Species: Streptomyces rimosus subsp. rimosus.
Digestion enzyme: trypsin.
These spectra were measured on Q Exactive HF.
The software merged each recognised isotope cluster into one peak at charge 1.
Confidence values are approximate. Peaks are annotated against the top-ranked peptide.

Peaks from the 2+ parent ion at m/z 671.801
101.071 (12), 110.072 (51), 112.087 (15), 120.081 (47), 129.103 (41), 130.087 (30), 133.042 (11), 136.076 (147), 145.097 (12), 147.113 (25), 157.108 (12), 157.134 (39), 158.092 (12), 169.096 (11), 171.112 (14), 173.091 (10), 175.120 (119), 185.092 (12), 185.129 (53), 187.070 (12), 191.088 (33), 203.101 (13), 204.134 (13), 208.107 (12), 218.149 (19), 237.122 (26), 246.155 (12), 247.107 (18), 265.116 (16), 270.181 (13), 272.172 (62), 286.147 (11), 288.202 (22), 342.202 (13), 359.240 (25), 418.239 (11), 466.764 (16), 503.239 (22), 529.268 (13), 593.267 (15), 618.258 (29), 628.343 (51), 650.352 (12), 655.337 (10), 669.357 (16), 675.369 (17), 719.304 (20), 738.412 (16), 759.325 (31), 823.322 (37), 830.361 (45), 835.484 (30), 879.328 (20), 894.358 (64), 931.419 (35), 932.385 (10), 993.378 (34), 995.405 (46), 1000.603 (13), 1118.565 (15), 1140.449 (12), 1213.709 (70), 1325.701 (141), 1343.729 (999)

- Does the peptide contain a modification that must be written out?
  Yes, the peptide is modified: oxidation on M8.

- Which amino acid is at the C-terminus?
  R (arginine).

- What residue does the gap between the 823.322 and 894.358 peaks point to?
  The gap amounts to 71.036; the matching residue is alanine (A) at residue mass 71.037.

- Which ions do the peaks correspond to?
  175.120 -> y1 +R | 246.155 -> y2 +A | 593.267 -> y5 +M[Oxidation]EA | 823.322 -> y7 +DD | 894.358 -> y8 +A | 995.405 -> y9 +T | 185.129 -> b2 +LA | 157.108 -> y1-H2O | 158.092 -> y1-NH3 | 529.268 -> y5-CH4SO | 759.325 -> y7-CH4SO | 830.361 -> y8-CH4SO | 1140.449 -> y10-H2O | 157.134 -> a2 | 112.087 -> Imm-R-NH3 | 136.076 -> Imm-Y

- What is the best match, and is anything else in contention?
  LAYTADDM[Oxidation]EAAR (99%)

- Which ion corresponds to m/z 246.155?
  The m/z 246.155 peak is y2, meaning the last 2 residues (AR), charge 1+.

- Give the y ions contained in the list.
  y1, y2, y5, y7, y8 and y9.

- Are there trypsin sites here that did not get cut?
  There are none.

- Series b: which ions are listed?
  b2.